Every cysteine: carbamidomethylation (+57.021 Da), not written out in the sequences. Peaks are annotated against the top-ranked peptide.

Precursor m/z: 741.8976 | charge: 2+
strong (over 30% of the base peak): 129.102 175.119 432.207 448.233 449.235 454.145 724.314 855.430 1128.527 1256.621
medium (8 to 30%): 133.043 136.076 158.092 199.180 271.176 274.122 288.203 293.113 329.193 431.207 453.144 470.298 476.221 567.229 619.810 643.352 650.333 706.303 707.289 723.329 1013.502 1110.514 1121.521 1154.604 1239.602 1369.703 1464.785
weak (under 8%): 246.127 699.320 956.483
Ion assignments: 175.119 -> y1, 329.193 -> y3, 643.352 -> y7, 855.430 -> y9, 956.483 -> y10, 1013.502 -> y11, 1128.527 -> y12, 1256.621 -> y13, 1369.703 -> y14, 470.298 -> b4, 1154.604 -> b12, 158.092 -> y1-NH3, 1110.514 -> y12-H2O, 1239.602 -> y13-NH3, 619.810 -> y13-H2O++, 199.180 -> a2
Shortlist:
1. LLKN(+0.98)GTPDSAGVPGR	very high
Mods: deamidation on N4

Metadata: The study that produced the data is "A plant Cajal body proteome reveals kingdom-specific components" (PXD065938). The sample analysed here came from Nicotiana benthamiana. Conditions of this sample: material: leaf nuclear fractions and isolated Cajal bodies; extract: fluorescence-activated sorted nuclei and particles, crosslink reversed; method: label-free, Orbitrap Exploris 480, top20 HCD; pooled peak list. Digested with trypsin. Multiply charged fragments may be listed at their singly charged m/z, since the data were charge-deconvoluted.